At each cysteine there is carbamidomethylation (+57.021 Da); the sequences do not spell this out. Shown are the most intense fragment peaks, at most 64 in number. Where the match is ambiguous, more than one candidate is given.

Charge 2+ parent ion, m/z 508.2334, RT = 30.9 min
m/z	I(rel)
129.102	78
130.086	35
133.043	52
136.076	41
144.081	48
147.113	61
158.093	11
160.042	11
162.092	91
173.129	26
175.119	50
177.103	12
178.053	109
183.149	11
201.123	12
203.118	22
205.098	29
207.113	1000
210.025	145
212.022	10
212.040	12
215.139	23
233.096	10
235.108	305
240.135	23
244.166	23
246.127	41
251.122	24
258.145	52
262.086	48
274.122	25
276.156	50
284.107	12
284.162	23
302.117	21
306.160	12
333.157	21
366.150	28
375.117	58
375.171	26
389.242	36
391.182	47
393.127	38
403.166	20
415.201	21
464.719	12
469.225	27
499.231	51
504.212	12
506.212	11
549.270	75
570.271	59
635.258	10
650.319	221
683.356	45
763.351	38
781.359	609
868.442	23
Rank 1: SFMTCLEK (near certain)
Mods: only the fixed ones
Share of listed intensity explained: 75%
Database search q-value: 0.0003
Protein's organism: Dictyostelium discoideum
Measured neutral mass: 1014.452 Da
Labelled peaks: 129.102 is y1-H2O, 130.086 is y1-NH3, 133.043 is Imm-C(cam), 147.113 is y1, 207.113 is a2, 233.096 is MT internal, 235.108 is b2, 246.127 is CL-CO internal, 258.145 is y2-H2O, 262.086 is TC internal, 274.122 is CL internal, 276.156 is y2, 366.150 is b3, 375.117 is MTC-H2O internal, 375.171 is TCL internal, 389.242 is y3, 391.182 is y6++, 393.127 is MTC internal, 403.166 is CLE internal, 464.719 is y7++, 499.231 is prec-H2O++, 504.212 is TCLE internal, 506.212 is MTCL internal, 549.270 is y4, 650.319 is y5, 763.351 is y6-H2O, 781.359 is y6

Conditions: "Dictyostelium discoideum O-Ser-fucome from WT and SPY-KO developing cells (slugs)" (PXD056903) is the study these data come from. This one is from Dictyostelium discoideum. O-fucosylated proteins of Dictyostelium discoideum slugs were captured by immunoprecipitation with anti-O-Ser-fucose antibodies. Wild-type AX3 was compared with a spy knockout lacking the O-fucosyltransferase, using three biological replicates with three technical replicates each. Sample conditions: strain: AX3; genotype: wild type; treatment: immunoprecipitation with anti-O-Ser-fucose antibody; extract: anti-FOS immunoprecipitate. Peptides were produced with trypsin as the protease. For these measurements the instrument was Q Exactive Plus and fragmentation was done by HCD.